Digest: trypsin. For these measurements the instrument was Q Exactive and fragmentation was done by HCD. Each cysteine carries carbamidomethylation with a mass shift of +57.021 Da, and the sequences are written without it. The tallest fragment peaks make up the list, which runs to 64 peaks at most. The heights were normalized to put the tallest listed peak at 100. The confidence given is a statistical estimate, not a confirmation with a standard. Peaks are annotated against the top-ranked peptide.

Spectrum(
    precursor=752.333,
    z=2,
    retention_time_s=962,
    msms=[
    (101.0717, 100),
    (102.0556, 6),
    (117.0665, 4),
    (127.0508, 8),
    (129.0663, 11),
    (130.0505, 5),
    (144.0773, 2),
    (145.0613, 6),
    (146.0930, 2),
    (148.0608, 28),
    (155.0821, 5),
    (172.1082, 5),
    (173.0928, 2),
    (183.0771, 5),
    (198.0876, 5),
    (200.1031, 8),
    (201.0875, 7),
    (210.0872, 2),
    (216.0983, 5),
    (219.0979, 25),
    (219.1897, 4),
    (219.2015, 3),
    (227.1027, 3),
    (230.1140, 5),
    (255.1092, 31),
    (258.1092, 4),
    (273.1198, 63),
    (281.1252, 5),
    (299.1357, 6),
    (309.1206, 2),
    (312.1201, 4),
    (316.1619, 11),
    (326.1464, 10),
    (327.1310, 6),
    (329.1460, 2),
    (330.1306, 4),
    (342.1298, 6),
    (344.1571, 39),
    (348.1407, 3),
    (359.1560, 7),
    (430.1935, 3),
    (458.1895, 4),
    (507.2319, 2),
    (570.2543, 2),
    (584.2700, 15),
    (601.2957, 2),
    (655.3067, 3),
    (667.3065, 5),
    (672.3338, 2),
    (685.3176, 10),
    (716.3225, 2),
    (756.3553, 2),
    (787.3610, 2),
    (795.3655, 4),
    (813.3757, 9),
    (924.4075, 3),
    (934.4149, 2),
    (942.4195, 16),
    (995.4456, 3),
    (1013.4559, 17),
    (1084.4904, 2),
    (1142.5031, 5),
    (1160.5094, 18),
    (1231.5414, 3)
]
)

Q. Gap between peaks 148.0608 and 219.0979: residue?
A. The peaks are 71.0371 apart, matching alanine (A) with residue mass 71.0371.

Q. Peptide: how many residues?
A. 13 residues in total.

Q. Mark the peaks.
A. {"y1 +E": 148.0608, "y2 +A": 219.0979, "y3 +E": 348.1407, "y7": 934.4149, "y9 +PE": 1160.5094, "y10 +A": 1231.5414, "b2 +GS": 145.0613, "b3 +Q": 273.1198, "b4 +A": 344.1571, "b6 +PE": 570.2543, "y1-H2O": 130.0505, "y2-H2O": 201.0875, "y3-H2O": 330.1306, "y4-H2O": 458.1895, "y9-H2O": 1142.5031, "b2-H2O": 127.0508, "b3-H2O": 255.1092, "b4-H2O": 326.1464, "b4-NH3": 327.1310, "a2": 117.0665, "a4": 316.1619, "internal QA-CO": 172.1082, "internal SQ-H2O": 198.0876, "internal QA": 200.1031, "internal SQ": 216.0983, "internal PE": 227.1027, "internal TQ": 230.1140, "internal QE": 258.1092, "internal QEA": 329.1460, "internal PED": 342.1298, "internal TQE": 359.1560, "internal TQEA": 430.1935, "internal PEDK(gg)": 584.2700, "internal K(gg)TQE": 601.2957, "internal PEDK(gg)T": 685.3176, "internal PEDK(gg)TQ": 813.3757, "immonium Q": 101.0717, "immonium E": 102.0556}

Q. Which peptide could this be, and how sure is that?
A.
* GSQAPEDK(gg)TQEAE (firm, 99%)

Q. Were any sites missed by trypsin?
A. None.

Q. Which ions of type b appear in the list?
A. b2, b3, b4 and b6.